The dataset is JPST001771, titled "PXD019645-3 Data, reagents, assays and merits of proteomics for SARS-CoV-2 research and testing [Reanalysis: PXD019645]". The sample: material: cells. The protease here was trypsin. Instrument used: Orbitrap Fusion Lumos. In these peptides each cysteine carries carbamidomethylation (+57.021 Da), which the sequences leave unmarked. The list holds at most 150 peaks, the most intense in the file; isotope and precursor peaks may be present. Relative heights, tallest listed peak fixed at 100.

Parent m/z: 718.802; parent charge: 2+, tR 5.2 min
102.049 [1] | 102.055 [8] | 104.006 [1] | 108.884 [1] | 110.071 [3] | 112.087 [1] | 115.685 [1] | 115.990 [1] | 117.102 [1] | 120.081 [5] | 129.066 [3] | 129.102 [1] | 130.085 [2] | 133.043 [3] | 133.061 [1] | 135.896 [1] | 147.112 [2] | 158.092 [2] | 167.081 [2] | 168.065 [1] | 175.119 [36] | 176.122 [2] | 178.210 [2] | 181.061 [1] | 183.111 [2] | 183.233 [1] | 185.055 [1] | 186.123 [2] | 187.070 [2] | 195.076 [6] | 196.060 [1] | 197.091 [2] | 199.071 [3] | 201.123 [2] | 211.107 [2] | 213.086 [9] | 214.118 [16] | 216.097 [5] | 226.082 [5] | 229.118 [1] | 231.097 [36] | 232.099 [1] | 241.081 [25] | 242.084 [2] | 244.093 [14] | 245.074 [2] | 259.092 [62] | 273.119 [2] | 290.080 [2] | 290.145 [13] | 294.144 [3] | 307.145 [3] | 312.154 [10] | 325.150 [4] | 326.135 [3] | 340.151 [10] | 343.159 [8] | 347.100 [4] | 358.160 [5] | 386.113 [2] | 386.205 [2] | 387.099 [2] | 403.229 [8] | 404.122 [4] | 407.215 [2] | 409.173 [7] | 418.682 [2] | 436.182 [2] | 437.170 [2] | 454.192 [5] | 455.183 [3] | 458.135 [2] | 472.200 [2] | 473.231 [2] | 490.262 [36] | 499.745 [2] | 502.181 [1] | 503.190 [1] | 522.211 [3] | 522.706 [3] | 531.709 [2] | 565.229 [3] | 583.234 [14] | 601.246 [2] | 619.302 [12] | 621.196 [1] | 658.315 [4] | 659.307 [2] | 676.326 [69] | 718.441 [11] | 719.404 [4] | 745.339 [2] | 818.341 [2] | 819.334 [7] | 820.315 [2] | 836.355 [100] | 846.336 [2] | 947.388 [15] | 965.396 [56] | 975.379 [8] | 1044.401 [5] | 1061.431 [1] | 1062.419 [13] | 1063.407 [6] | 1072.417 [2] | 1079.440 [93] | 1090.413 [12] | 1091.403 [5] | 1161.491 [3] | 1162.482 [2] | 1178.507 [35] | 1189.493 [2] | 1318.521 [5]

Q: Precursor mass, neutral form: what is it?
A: Using (m/z − 1.00728) × 2, the mass is 1435.589 Da.

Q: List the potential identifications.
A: EEVNECGESIDR, probability 99%

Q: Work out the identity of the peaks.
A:
- 836.36: y7
- 1079.44: y9
- 676.33: y6
- 259.09: b2
- 965.40: y8
- 175.12: y1
- 490.26: y4
- 231.10: a2
- 1178.51: y10
- 241.08: b2-H2O
- 214.12: internal VN
- 947.39: y8-H2O
- 244.09: internal NE
- 583.23: b5-H2O
- 290.15: y2
- 1062.42: y9-NH3
- 619.30: y5
- 340.15: b3-H2O
- 343.16: internal EVN
- 403.23: y3
- 102.06: a1
- 819.33: y7-NH3
- 358.16: b3
- 226.08: internal NE-H2O
- 216.10: internal NE-CO
- 454.19: b4-H2O
- 404.12: internal NEC
- 325.15: internal EVN-H2O
- 658.32: y6-H2O
- 347.10: internal ECG
- 1161.49: y10-NH3
- 133.04: immonium C(cam)
- 386.21: y3-NH3
- 186.12: internal VN-CO
- 183.11: internal SI-H2O
- 273.12: y2-NH3
- 601.25: b5
- 290.08: internal EC
- 818.34: y7-H2O
- 201.12: internal SI
- 211.11: internal EV-H2O
- 531.71: y9-NH3++
- 176.12: y1 iso1
- 418.68: y7++
- 242.08: b2-H2O iso1
- 473.23: y4-NH3
- 472.20: b4
- 158.09: y1-NH3
- 386.11: internal NEC-H2O
- 187.07: internal GE
- 1061.43: y9-H2O
- 503.19: internal VNEC
- 229.12: internal EV
- 232.10: a2 iso1
- 112.09: immonium R-NH3